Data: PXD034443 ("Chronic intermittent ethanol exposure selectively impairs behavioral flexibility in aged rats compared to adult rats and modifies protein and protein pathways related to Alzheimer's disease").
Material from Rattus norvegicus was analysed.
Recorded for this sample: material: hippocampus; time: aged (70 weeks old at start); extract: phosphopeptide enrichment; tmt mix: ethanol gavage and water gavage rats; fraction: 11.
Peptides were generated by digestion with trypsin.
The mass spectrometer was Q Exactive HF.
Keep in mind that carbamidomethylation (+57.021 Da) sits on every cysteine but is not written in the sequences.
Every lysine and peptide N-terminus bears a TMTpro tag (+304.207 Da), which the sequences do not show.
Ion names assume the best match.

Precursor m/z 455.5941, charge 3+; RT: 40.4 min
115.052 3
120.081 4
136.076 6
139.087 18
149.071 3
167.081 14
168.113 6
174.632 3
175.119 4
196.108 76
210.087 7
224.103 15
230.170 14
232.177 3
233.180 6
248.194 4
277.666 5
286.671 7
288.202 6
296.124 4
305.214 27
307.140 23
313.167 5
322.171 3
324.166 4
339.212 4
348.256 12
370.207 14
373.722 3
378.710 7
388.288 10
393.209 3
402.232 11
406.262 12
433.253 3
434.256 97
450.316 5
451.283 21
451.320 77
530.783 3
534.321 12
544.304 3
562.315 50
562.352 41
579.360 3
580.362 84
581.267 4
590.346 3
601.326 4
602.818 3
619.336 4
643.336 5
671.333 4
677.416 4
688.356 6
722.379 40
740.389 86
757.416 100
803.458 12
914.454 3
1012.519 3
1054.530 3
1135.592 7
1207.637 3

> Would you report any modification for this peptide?
Yes, dehydration on S4.

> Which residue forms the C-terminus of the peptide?
K = lysine.

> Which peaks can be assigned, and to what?
434.256 = b(1), 580.362 = y(2), 451.320 = y(1), 562.315 = b(2), 562.352 = y(2)-H2O, 305.214 = whole tag, 139.087 = int S(-h2o)P-CO, 224.103 = int GS(-h2o)P, 167.081 = int S(-h2o)P, 406.262 = a(1), 534.321 = a(2), 803.458 = y(5), 402.232 = y(5) 2+, 688.356 = b(4), 677.416 = y(3), 619.336 = b(3), 339.212 = y(3) 2+, 601.326 = b(3)-H2O, 671.333 = b(4)-NH3, 296.124 = int S(-h2o)PE, 373.722 = y(4) 2+, 544.304 = b(2)-H2O, 914.454 = b(6), 149.071 = int S(-h2o)P-H2O

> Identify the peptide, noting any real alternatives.
EQGS(-h2o)PEK - 90%

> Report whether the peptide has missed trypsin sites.
Zero.